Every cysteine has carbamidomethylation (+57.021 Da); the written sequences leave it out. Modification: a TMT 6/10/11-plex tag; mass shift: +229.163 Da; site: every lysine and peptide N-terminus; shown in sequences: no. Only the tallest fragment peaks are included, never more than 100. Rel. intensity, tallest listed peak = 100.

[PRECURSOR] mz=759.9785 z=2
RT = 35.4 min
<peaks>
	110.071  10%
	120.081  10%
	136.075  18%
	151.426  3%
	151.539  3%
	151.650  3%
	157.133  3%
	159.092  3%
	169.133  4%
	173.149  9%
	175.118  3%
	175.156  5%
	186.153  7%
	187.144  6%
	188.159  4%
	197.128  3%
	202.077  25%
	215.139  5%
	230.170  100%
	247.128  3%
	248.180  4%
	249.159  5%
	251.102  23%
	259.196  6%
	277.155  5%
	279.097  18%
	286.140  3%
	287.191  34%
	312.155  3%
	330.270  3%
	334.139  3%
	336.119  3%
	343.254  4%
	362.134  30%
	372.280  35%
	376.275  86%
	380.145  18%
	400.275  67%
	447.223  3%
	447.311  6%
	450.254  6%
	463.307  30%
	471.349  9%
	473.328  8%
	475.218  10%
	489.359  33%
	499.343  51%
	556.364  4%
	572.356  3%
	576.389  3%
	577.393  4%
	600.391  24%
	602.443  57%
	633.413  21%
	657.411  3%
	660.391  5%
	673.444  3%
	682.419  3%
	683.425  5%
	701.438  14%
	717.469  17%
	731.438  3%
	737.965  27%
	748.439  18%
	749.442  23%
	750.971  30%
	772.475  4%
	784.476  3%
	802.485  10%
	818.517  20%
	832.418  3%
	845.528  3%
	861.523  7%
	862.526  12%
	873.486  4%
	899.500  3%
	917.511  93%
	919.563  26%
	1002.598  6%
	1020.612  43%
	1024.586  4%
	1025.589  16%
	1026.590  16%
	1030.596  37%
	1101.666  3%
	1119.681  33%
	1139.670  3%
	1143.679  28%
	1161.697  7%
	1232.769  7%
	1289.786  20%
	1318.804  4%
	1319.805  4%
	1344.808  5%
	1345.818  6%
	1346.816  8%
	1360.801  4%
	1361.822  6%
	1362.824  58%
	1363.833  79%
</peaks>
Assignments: [(376.275, "y1+"), (489.359, "y2+"), (602.443, "y3+"), (717.469, "y4+"), (818.517, "y5+"), (919.563, "y6+"), (1020.612, "y7+"), (1119.681, "y8+"), (1232.769, "y9+"), (287.191, "b1+"), (400.275, "b2+"), (499.343, "b3+"), (600.391, "b4+"), (701.438, "b5+"), (802.485, "b6+"), (917.511, "b7+"), (1030.596, "b8+"), (1143.679, "b9+"), (1002.598, "y7-H2O+"), (1101.666, "y8-H2O+"), (683.425, "b5-H2O+"), (784.476, "b6-H2O+"), (899.500, "b7-H2O+"), (259.196, "a1+"), (372.280, "a2+"), (471.349, "a3+"), (673.444, "a5+"), (750.971, "precursor-H2O++"), (230.170, "cleaved tag")]
Match: GIVTTTDILK (prob. 99%)
PTMs: only the fixed ones | Elemental formula: C63[13C]8H125N13[15N]2O20 | Intensity explained: 56% | Bond coverage: 9 of 9 | Stretches of unproven order: none

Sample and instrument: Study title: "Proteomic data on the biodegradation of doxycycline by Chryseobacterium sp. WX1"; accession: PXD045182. Organism(s): Chryseobacterium sp. P567. Sample details: strain: WX1; material: cells; time: 24 h; medium: doxycycline degradation medium. The digesting enzyme was trypsin. Mass spectrometer: Orbitrap Exploris 480. Fragmentation method: HCD.